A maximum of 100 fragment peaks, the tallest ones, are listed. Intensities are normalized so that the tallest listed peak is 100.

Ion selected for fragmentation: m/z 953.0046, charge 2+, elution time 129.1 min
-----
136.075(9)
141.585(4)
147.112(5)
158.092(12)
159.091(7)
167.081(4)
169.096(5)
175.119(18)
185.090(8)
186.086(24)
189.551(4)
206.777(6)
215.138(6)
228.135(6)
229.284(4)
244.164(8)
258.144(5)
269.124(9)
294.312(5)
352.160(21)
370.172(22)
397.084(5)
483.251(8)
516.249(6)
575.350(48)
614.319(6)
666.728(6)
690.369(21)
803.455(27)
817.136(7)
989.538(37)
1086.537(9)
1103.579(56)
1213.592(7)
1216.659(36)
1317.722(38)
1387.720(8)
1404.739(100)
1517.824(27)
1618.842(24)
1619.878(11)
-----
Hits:
  NATTLSTLNWLDTSLVR (99%)
Modifications: none
Monoisotopic mass: 1904.0003 Da
Error: -3.0 ppm
Cleavages seen: 11 of 16
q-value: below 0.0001
Observed mass: 1903.995 Da
Order not fixed by the main ion series: N1-A2, T13-V16
Fragment matches: 175.119 is y1; 575.350 is y5; 690.369 is y6; 803.455 is y7; 989.538 is y8; 1103.579 is y9; 1216.659 is y10; 1317.722 is y11; 1404.739 is y12; 1517.824 is y13; 186.086 is b2; 1086.537 is y9-NH3; 1387.720 is y12-NH3; 269.124 is b3-H2O; 370.172 is b4-H2O; 483.251 is b5-H2O; 158.092 is a2; 215.138 is internal TL; 228.135 is internal LN; 159.091 is immonium W

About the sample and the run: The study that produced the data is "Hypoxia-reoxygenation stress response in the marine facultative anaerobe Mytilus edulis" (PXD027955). Biological source: Mytilus edulis. Proteins were subjected to digestion with trypsin. Instrument used: Q Exactive.